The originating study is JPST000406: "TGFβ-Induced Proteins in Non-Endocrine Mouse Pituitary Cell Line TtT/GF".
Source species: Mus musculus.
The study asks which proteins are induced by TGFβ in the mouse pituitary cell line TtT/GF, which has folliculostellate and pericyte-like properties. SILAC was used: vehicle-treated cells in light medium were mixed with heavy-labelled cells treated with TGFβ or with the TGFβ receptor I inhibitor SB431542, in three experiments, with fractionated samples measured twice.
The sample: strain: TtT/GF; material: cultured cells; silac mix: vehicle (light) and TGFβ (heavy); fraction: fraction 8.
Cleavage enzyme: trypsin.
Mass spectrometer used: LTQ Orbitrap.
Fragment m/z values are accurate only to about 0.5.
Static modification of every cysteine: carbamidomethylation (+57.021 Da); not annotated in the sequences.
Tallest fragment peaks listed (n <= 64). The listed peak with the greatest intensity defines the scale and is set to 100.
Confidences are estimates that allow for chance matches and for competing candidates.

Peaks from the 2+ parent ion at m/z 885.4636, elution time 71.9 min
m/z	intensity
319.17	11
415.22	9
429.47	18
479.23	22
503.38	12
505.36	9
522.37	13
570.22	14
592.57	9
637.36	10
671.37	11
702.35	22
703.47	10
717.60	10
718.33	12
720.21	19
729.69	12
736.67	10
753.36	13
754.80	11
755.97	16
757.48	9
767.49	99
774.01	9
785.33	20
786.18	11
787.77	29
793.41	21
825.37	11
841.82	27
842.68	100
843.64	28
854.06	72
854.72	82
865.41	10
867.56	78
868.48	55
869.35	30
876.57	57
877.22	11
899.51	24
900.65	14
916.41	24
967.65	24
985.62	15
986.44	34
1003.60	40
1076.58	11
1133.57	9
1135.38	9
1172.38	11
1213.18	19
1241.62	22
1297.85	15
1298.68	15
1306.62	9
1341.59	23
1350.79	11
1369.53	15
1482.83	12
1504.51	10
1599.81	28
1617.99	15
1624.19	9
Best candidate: ALTDAGCNLSPLQYIK[Label:13C(6)]
Estimated probability: 0.99
PTMs: a heavy SILAC label on K16 | Precursor error: +0.1 ppm | Share of listed intensity explained: 40% | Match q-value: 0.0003 | Organism: Mus musculus | Order not fixed by the main ion series: A1-L2, T3-D4, A5-G6, C7-N8, P11-Q13, I15-K16
Matched peaks:
- y6, 767.49
- y7, 854.72
- precursor-H2O²⁺, 876.57
- b10, 1003.60
- b10-NH3, 986.44
- b15-H2O, 1599.81
- b9, 916.41
- y8, 967.65
- b9-NH3, 899.51
- b13, 1341.59
- y10, 1241.62
- y14²⁺, 793.41
- b8-H2O, 785.33
- y3, 429.47
- y12, 1369.53
- b9-NH3 iso1, 900.65
- b7-H2O, 671.37
- b8-H2O iso1, 786.18
- b14, 1504.51